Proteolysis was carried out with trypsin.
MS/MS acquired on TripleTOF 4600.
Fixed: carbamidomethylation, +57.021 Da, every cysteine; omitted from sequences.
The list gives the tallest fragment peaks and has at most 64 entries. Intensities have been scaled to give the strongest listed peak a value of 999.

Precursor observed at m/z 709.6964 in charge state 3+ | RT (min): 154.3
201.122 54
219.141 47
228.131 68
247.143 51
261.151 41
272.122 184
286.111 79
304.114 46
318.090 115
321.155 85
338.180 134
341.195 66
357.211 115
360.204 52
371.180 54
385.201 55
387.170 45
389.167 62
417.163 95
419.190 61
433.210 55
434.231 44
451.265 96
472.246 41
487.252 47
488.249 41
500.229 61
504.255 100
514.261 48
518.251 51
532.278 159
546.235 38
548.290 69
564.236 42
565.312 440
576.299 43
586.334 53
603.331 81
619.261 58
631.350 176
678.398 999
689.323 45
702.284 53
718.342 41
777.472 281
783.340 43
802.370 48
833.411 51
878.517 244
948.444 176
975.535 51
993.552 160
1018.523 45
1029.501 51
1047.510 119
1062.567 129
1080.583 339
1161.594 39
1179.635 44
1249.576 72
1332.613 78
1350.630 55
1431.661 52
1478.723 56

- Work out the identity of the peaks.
  272.122 = b(3); 304.114 = int(SDT); 321.155 = y(2)-NH3; 338.180 = y(2); 385.201 = b(4); 417.163 = int(VSDD); 433.210 = int(GDIF); 451.265 = y(3); 514.261 = b(5)-H2O; 532.278 = b(5); 548.290 = y(4)-NH3; 565.312 = y(4); 631.350 = b(6); 678.398 = y(5); 777.472 = y(6); 833.411 = b(8); 878.517 = y(7); 948.444 = b(9); 975.535 = y(8)-H2O; 993.552 = y(8); 1029.501 = b(10)-H2O; 1047.510 = b(10); 1062.567 = y(9)-H2O; 1080.583 = y(9); 1179.635 = y(10); 1249.576 = b(12); 1332.613 = b(13)-H2O; 1350.630 = b(13); 1431.661 = b(14)-H2O; 1478.723 = y(13)-H2O

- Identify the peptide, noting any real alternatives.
  VGDIFVSDDVSDTVLNIYR
Conf.: high, 99%
Alternatives: nothing close

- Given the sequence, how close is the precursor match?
  +6.7 ppm, based on a calculated m/z of 709.6917.

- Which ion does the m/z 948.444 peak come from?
  Peak at m/z 948.444, assigned b(9): the first 9 residues (VGDIFVSDD), charge 1+.